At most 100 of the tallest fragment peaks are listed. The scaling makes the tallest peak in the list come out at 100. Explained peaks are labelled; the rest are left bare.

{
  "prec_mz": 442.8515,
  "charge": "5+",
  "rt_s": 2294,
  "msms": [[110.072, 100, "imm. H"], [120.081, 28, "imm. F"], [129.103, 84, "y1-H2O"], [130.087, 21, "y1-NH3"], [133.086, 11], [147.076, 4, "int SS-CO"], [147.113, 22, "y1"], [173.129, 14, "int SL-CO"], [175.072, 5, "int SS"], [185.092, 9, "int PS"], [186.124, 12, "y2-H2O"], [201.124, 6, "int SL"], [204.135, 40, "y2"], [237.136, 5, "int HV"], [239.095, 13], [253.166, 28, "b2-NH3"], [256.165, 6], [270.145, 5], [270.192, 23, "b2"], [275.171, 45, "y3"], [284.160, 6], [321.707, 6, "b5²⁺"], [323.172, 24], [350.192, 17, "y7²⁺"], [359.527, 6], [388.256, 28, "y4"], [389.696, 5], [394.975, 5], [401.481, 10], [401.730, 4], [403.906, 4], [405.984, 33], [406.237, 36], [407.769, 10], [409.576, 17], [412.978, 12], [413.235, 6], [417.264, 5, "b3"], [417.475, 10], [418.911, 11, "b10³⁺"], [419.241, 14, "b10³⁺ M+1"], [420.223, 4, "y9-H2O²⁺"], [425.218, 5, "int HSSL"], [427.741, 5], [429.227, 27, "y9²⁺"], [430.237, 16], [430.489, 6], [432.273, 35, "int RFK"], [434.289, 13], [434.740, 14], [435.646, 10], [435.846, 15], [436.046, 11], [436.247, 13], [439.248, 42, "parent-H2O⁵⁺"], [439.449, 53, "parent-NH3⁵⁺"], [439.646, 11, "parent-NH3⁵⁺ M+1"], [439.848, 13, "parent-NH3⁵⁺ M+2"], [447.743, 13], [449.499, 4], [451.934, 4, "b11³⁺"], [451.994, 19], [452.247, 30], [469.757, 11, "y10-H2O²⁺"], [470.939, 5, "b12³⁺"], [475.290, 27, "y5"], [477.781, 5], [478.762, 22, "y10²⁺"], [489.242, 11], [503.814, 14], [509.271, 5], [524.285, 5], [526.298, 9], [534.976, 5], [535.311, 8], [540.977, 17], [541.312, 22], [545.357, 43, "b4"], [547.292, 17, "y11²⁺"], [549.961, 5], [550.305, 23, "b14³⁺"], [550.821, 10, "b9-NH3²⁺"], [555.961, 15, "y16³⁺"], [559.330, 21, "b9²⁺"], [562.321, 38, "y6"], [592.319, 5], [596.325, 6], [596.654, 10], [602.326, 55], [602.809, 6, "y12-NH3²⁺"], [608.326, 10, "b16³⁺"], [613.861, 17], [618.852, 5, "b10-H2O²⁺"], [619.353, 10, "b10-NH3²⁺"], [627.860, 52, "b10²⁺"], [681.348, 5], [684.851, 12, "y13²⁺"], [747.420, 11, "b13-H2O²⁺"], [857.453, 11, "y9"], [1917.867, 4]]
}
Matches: {"IRFKPSLFQHVGTHSSLAGK": "99%"}
PTMs: none | Mass error: +4.1 ppm | Explained intensity: 64% | Bonds covered: 16 of 19 | Organism: Homo sapiens | Observed mass: 2209.221 Da | Stretches of unproven order: I1-R2, S6-L7, F8-Q9

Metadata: Sample: Homo sapiens. Enzymatic digestion was performed using trypsin. Note that fragmentation was by HCD.